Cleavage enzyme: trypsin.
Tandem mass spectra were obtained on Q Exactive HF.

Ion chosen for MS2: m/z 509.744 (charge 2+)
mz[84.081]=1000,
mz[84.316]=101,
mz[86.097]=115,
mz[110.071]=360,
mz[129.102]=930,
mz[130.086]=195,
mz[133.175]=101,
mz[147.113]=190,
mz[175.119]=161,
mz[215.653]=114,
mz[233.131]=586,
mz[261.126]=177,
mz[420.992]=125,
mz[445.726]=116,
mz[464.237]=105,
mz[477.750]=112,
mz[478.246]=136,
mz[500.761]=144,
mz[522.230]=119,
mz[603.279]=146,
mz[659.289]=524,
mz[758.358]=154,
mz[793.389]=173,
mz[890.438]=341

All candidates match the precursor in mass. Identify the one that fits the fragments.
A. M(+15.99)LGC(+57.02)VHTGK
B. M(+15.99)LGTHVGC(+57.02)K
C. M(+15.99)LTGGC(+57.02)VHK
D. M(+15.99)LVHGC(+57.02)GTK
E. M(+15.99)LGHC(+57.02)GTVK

(D)
Counting the matched b and y ions gives 3 for A, 3 for B, 3 for C, 5 for D and 3 for E.

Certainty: high, 99%
Labelled peaks: 147.113 (y(1)), 522.230 (y(5)), 659.289 (y(6)), 758.358 (y(7)), 261.126 (b(2)), 129.102 (y(1)-H2O), 130.086 (y(1)-NH3), 233.131 (a(2)), 84.081 (imm(K-NH3)), 86.097 (imm(L/I)), 110.071 (imm(H))